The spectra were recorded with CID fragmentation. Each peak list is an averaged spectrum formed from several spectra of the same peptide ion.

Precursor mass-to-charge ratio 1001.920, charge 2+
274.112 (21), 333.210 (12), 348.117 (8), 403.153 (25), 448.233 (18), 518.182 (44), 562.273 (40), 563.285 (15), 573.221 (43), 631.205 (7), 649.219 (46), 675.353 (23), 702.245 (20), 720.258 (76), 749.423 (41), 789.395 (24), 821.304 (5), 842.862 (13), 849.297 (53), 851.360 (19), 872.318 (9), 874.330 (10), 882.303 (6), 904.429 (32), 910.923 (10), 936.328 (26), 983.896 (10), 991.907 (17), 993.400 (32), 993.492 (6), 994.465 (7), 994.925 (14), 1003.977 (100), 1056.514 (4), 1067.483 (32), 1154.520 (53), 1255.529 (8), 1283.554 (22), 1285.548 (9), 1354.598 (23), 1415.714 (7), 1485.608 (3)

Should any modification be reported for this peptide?
Yes. Modification entry: deamidation on N14.

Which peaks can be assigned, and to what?
333.210 -> y3+, 448.233 -> y4+, 562.273 -> y5+, 675.353 -> y6+, 789.395 -> y7+, 904.429 -> y8+, 1067.483 -> y9+, 1154.520 -> y10+, 1283.554 -> y11+, 1354.598 -> y12+, 1485.608 -> y13+, 851.360 -> y15++, 403.153 -> b3+, 518.182 -> b4+, 649.219 -> b5+, 720.258 -> b6+, 849.297 -> b7+, 936.328 -> b8+, 631.205 -> b5-H2O+, 702.245 -> b6-H2O+, 274.112 -> a2+, 821.304 -> a7+, 993.400 -> precursor-NH3++, 348.117 -> int. TDM, 563.285 -> y5+ 13C

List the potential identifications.
#1 DWTDMAESYDNLNN(deam)SVK (confidence 95%)
#2 DWTDMAESYDNLN(deam)NSVK (confidence 5%)
Too few site-determining ions to place the modification firmly.

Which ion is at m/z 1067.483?
What appears at m/z 1067.483 is y9+, namely the last 9 residues (YDNLNNSVK), charge 1+.

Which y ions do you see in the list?
y3, y4, y5, y6, y7, y8, y9, y10, y11, y12, y13 and y15.